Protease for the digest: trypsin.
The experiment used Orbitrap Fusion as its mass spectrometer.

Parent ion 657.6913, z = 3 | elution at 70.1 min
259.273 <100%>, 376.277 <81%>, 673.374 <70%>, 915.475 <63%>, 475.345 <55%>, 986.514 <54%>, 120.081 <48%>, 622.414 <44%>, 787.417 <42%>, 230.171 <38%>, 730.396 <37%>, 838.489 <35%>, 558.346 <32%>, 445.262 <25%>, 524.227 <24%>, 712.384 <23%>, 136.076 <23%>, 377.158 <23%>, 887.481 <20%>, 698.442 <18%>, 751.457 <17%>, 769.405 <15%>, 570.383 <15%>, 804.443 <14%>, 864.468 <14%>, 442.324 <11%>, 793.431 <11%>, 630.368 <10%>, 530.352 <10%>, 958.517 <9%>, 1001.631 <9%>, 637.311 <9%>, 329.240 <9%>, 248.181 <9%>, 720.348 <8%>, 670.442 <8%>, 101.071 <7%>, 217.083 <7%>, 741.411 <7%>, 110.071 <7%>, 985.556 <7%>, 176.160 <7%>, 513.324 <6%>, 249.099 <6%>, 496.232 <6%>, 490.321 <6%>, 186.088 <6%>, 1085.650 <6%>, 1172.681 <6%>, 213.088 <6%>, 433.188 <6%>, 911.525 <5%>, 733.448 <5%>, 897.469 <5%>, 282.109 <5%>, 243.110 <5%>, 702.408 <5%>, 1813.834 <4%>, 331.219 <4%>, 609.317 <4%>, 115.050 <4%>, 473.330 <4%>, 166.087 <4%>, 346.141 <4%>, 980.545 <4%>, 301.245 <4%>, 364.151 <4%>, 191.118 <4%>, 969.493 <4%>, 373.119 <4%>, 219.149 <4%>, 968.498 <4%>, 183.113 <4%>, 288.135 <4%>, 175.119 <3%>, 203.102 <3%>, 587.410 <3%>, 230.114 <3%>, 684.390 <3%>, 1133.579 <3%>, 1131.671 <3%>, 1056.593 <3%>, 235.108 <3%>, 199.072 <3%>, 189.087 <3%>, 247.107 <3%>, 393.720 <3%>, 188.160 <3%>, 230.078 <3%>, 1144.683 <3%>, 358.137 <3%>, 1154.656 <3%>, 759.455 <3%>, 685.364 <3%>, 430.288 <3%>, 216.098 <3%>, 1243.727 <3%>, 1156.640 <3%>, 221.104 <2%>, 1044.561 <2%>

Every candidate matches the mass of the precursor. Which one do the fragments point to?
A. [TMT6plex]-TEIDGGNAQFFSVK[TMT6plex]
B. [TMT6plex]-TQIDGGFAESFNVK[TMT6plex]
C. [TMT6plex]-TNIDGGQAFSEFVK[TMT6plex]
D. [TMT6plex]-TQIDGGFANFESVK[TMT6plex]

Pick C, [TMT6plex]-TNIDGGQAFSEFVK[TMT6plex].

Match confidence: 0.99
Ion assignments:
ion	m/z
imm Q	101.071
internal-GG	115.050
imm F	120.081
internal-GQ	186.088
internal-SE-CO	189.087
internal-SE-H2O	199.072
internal-SE	217.083
internal-DGG	230.078
intact tag	230.171
internal-FS	235.108
internal-GGQ	243.110
b1	331.219
internal-FSE-H2O	346.141
internal-DGGQ	358.137
internal-FSE	364.151
y1	376.277
b2	445.262
y2	475.345
a3	530.352
b3	558.346
y3	622.414
b4	673.374
b5-H2O	712.384
b5	730.396
y4-H2O	733.448
y4	751.457
b6-H2O	769.405
b6	787.417
y5	838.489
a7	887.481
b7-H2O	897.469
b7	915.475
a8	958.517
b8-H2O	968.498
b8-NH3	969.493
y6	985.556
b8	986.514
y7	1056.593
b9	1133.579